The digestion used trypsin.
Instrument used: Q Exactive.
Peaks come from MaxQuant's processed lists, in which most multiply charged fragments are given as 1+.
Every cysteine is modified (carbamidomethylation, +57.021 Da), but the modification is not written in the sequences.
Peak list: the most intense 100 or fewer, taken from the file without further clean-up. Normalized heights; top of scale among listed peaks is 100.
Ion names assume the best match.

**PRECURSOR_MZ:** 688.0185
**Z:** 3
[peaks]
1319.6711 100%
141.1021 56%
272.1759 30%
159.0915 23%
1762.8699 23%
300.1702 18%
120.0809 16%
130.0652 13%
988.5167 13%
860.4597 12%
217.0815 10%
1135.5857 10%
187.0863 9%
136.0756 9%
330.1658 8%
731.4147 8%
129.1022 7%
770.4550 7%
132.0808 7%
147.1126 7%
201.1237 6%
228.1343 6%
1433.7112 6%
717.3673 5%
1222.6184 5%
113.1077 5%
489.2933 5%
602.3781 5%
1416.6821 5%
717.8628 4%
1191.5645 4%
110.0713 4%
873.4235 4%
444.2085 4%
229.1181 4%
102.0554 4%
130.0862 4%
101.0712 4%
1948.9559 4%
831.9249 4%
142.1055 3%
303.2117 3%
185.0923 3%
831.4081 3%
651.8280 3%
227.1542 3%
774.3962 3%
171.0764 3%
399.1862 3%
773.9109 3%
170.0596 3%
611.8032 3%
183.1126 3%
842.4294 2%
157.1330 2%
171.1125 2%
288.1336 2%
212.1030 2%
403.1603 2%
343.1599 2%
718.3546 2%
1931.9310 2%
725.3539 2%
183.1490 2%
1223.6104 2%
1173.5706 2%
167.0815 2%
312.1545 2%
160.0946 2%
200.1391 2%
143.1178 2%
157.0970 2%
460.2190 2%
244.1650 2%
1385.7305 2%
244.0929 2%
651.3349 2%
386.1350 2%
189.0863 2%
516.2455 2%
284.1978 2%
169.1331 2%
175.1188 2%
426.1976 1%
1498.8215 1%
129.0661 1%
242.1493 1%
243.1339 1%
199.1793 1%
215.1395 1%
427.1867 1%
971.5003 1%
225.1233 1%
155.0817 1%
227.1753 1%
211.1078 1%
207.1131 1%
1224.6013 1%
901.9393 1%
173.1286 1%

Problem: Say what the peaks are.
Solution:
147.1126,y1 +K
303.2117,y2 +R
489.2933,y3 +W
602.3781,y4 +L
731.4147,y5 +E
860.4597,y6 +E
988.5167,y7 +Q
1135.5857,y8 +F
1222.6184,y9 +S
611.8032,y9^2+
1319.6711,y10 +P
1433.7112,y11 +N
717.3673,y11^2+
773.9109,y12^2+ +L
831.4081,y13^2+ +D
1762.8699,y14 +T
1948.9559,y15 +W
300.1702,b2 +IW
516.2455,b4 +TD
129.1022,y1-H2O
130.0862,y1-NH3
971.5003,y7-NH3
651.3349,y10-H2O^2+
651.8280,y10-NH3^2+
1416.6821,y11-NH3
873.4235,y14-NH3^2+
1931.9310,y15-NH3
725.3539,b6-H2O
272.1759,a2
157.0970,int(PS-CO)
167.0815,int(PS-H2O)
185.0923,int(PS)
189.0863,int(TD-CO)
200.1391,int(LN-CO)
201.1237,int(DL-CO)
212.1030,int(NP)
215.1395,int(EL-CO)
217.0815,int(TD)
225.1233,int(EL-H2O)
228.1343,int(LN)
229.1181,int(DL)
243.1339,int(EL)
288.1336,int(WT)
312.1545,int(TDL-H2O)
330.1658,int(TDL)
343.1599,int(DLN)
403.1603,int(WTD)
444.2085,int(TDLN)
460.2190,int(PSFQ)
101.0712,imm(Q)
102.0554,imm(E)
120.0809,imm(F)
159.0915,imm(W)
160.0946,imm(W) M+1
717.8628,y11^2+ M+1

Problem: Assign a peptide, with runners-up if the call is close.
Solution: IWTDLNPSFQEELWRK (near certain)

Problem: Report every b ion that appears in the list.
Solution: b2 and b4.

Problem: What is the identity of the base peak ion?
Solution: At m/z 1319.6711 the ion is y10, which denotes the last 10 residues (PSFQEELWRK), charge 1+.

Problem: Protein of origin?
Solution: Aldehyde dehydrogenase 16 family, member A1 (aldh16a1, F1QGP1), residues 768 to 783.